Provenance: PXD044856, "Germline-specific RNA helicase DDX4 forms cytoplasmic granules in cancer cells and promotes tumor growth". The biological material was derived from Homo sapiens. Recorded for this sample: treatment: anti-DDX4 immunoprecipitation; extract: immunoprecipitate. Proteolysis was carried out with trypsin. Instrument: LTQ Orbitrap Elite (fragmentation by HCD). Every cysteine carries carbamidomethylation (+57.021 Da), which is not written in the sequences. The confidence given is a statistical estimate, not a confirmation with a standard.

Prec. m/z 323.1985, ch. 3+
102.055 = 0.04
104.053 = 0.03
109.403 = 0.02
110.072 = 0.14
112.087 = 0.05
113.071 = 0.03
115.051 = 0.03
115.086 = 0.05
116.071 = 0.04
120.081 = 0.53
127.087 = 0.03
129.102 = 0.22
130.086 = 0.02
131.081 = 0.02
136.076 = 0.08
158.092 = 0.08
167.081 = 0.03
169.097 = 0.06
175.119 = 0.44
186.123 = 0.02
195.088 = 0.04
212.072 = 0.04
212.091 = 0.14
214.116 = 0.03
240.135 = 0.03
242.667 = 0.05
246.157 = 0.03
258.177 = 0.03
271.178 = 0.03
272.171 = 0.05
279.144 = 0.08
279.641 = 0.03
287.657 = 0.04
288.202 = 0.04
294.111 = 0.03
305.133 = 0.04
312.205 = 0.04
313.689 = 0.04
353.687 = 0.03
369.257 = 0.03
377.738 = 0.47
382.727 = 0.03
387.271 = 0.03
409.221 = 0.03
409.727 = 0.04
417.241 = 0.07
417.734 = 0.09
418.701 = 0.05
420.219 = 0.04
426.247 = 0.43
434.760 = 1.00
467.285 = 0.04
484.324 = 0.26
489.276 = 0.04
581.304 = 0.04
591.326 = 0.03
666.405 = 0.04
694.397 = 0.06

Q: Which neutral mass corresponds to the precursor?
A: By the relation M = (m/z − 1.00728) × 3, M is 966.574 Da.

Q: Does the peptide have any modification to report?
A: None.

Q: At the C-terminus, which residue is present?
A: That is arginine (R).

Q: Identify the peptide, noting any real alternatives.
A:
1. VNGGRPVLR 99%

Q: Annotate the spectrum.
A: [(112.09, "Imm-R-NH3"), (115.05, "internal GG"), (158.09, "y1-NH3"), (175.12, "y1"), (186.12, "a2"), (214.12, "b2"), (242.67, "y4++"), (271.18, "y2-NH3"), (288.20, "y2"), (312.21, "y5-NH3++"), (377.74, "y7++"), (387.27, "y3"), (426.25, "y8-NH3++"), (434.76, "y8++"), (484.32, "y4")]

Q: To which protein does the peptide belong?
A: Basement membrane-specific heparan sulfate proteoglycan core protein (HSPG2, P98160), residues 4029 to 4037.